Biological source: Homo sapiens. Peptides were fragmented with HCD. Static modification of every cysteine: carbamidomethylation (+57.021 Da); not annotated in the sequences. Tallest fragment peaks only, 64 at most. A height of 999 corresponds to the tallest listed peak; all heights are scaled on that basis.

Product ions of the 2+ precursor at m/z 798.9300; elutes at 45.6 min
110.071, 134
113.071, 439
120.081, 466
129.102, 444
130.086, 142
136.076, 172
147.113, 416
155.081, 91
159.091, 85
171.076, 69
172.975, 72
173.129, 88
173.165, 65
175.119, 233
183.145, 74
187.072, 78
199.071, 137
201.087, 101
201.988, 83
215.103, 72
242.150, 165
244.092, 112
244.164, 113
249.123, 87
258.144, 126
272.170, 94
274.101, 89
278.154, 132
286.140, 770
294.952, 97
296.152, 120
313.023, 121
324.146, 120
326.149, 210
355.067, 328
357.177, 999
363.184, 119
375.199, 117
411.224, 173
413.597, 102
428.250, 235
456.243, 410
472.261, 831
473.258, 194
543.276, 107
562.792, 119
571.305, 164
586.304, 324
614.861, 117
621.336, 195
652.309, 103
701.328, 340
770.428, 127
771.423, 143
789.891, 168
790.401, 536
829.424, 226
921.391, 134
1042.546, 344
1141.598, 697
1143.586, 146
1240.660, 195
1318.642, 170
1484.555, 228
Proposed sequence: DGLAVVNVKDNPPMK, 99%
Modified residues: none
Formula: C69H117N19O22S
Error: +7.1 ppm
Bonds covered: 11 of 14
Protein's organism: Homo sapiens
Precursor neutral mass: 1595.845 Da
Fragment ions: b4 = 357.177 | y4 = 472.261 | b3 = 286.140 | y10 = 1141.598 | precursor-17^2 = 790.401 | y1-18 = 129.102 | y1 = 147.113 | b5 = 456.243 | y9 = 1042.546 | y6 = 701.328 | y5 = 586.304 | a5 = 428.250 | y7 = 829.424 | y11 = 1240.660 | internal GLA = 242.150 | y10^2 = 571.305 | y1-17 = 130.086 | y2 = 278.154 | a3 = 258.144 | y10-17^2 = 562.792 | y3 = 375.199